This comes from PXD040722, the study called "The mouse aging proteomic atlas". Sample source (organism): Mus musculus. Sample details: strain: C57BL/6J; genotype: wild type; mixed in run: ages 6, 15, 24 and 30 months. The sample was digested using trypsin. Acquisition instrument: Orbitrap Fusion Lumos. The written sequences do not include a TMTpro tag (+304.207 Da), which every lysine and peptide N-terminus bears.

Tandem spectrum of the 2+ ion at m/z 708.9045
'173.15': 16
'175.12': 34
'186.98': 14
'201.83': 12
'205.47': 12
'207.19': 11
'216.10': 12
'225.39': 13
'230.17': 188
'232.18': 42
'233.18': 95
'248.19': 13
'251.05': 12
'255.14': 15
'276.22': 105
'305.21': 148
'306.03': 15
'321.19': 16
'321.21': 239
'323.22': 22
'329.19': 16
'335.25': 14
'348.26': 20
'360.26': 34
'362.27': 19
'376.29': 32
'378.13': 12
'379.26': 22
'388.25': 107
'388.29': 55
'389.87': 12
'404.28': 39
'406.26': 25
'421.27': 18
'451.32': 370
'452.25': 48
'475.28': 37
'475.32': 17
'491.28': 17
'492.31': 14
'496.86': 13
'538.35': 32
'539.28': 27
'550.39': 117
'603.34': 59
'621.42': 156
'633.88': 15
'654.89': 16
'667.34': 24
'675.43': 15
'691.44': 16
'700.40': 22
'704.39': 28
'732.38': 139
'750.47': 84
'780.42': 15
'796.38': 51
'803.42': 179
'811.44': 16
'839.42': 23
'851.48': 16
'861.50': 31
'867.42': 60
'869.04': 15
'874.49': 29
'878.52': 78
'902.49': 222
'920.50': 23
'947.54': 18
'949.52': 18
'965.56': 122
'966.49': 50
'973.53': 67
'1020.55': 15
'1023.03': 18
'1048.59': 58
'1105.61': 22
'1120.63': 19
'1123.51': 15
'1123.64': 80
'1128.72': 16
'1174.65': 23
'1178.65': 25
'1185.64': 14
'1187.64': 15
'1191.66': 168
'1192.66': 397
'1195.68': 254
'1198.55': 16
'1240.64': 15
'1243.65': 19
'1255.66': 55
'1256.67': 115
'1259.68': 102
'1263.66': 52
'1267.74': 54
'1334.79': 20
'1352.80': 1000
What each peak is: 451.32 [y1 +K], 550.39 [y2 +V], 621.42 [y3 +A], 750.47 [y4 +E], 878.52 [y5 +Q], 965.56 [y6 +S], 452.25 [b1 +M(ox)], 539.28 [b2 +S], 667.34 [b3 +Q], 796.38 [b4 +E], 867.42 [b5 +A], 966.49 [b6 +V], 861.50 [y5-NH3], 947.54 [y6-H2O], 475.28 [b2-CH4SO], 603.34 [b3-CH4SO], 732.38 [b4-CH4SO], 803.42 [b5-CH4SO], 902.49 [b6-CH4SO], 839.42 [a5], 305.21 [cleaved tag]
Possible peptides:
  M(ox)SQEAVK (very high, 99%)
Formula: C48[13C]14H107N11[15N]4O19S | Error: +0.4 ppm | Explained intensity: 32% | Order taken from the database: none